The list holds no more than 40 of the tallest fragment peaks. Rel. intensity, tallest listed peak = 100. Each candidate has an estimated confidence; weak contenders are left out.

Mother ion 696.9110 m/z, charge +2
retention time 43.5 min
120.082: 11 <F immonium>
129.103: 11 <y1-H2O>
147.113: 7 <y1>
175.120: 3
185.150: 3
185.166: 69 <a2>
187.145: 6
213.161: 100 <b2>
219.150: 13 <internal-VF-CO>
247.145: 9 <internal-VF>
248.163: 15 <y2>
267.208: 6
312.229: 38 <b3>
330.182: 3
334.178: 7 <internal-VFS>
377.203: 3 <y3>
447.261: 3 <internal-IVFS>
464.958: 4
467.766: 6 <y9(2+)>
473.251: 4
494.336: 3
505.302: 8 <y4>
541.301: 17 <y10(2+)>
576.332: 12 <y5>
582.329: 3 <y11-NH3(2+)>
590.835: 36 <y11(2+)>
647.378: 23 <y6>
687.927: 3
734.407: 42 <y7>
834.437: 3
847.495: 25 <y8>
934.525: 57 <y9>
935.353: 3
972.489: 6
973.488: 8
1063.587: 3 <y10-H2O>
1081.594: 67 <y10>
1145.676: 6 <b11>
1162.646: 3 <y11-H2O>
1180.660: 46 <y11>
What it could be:
* VIVFSLSAAKETK, probability 99%
Mods: none
Formula: C64H109N15O19
Precursor mass error: +3.6 ppm
Explained intensity: 92%
Cleavages seen: 11 of 12
From protein: KICSTOR complex protein kaptin (KPTN, Q9Y664)
Organism: Homo sapiens

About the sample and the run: The sample was taken from Homo sapiens. The peptides result from digestion with trypsin. The fragmentation method was HCD.